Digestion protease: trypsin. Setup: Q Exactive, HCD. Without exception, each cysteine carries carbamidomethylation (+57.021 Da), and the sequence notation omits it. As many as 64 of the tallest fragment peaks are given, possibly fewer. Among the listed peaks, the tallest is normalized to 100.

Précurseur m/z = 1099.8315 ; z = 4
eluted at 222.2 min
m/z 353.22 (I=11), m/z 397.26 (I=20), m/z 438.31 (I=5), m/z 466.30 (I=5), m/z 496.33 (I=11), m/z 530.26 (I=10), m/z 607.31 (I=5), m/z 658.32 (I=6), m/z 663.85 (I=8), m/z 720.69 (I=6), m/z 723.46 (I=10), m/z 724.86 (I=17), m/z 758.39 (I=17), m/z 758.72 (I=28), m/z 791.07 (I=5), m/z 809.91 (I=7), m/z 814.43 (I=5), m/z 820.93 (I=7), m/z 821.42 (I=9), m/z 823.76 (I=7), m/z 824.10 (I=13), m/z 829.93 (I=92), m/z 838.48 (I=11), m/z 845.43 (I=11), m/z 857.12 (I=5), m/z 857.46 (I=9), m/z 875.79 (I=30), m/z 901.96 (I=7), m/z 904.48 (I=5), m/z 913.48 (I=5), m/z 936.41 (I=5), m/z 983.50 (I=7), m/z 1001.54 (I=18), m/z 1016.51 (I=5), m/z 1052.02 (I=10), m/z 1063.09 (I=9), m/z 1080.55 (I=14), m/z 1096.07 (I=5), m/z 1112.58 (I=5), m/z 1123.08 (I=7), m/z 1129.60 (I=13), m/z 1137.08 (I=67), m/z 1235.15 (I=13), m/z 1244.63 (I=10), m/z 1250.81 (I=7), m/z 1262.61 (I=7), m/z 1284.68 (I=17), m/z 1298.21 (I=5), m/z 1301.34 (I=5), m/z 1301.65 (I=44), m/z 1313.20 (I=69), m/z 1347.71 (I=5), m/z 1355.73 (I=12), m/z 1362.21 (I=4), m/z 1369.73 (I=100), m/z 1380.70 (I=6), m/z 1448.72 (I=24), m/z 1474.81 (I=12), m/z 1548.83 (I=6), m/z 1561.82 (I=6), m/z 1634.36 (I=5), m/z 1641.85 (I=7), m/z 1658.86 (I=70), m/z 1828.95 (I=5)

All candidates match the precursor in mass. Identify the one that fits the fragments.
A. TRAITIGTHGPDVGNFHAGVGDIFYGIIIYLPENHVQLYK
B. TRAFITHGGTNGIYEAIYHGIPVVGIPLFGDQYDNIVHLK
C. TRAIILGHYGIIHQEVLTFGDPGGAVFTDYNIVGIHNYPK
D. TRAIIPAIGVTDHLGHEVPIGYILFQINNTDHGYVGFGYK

Answer: B

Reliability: 0.99
Fragment matches: 397.26 y3 | 496.33 y4 | 723.46 y6 | 838.48 y7 | 1001.54 y8 | 1129.60 y9 | 1244.63 y10 | 1301.65 y11 | 1448.72 y12 | 724.86 y12++ | 1561.82 y13 | 1658.86 y14 | 829.93 y14++ | 1828.95 y16 | 607.31 b12++ | 663.85 b13++ | 809.91 b15++ | 845.43 b16++ | 901.96 b17++ | 983.50 b18++ | 1052.02 b19++ | 1080.55 b20++ | 720.69 b20+++ | 1137.08 b21++ | 758.39 b21+++ | 1235.15 b23++ | 823.76 b23+++ | 1284.68 b24++ | 1313.20 b25++ | 875.79 b25+++ | 1369.73 b26++ | 913.48 b26+++ | 1474.81 b28++ | 1634.36 b31++ | 1112.58 y9-NH3 | 1641.85 y14-NH3 | 820.93 y14-H2O++ | 821.42 y14-NH3++ | 353.22 int. PVVG | 466.30 int. PVVGI | 530.26 int. PLFGD | 658.32 int. PLFGDQ | 758.72 b21+++ iso1 | 824.10 b23+++ iso1